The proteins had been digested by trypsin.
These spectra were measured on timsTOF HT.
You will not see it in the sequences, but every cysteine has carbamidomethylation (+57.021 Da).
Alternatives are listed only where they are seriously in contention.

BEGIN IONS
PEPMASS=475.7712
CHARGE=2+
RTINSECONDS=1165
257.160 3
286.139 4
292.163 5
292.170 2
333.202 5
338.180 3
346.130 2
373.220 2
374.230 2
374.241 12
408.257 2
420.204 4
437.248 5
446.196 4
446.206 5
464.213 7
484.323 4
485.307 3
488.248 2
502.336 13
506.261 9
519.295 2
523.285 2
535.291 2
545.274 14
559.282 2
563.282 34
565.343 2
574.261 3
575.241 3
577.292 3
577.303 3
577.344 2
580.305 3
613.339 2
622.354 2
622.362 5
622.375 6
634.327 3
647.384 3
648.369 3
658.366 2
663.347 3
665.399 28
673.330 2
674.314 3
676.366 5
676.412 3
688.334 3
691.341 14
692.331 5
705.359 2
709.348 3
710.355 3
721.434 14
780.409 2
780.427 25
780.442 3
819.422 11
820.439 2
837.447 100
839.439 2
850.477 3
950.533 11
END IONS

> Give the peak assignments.
* 257.160 = y2-H2O+
* 286.139 = b3+
* 292.163 = int. YK
* 333.202 = y5++
* 374.241 = y3+
* 464.213 = int. GDYK
* 484.323 = y4-H2O+
* 485.307 = y4-NH3+
* 502.336 = y4+
* 506.261 = int. DYKV
* 519.295 = int. YKVQ
* 559.282 = b5-H2O+
* 577.303 = b5+
* 648.369 = y5-NH3+
* 658.366 = b6-H2O+
* 665.399 = y5+
* 676.366 = b6+
* 780.427 = y6+
* 837.447 = y7+
* 950.533 = parent+

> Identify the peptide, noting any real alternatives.
IGDYKVQK
Assignment confidence: secure

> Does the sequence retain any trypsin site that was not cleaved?
Cleavage did not occur after K5; the total is 1.

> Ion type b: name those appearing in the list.
b3, b5 and b6.

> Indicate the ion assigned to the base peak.
mz=837.447; ion=y7+; description=the last 7 residues (GDYKVQK), charge 1+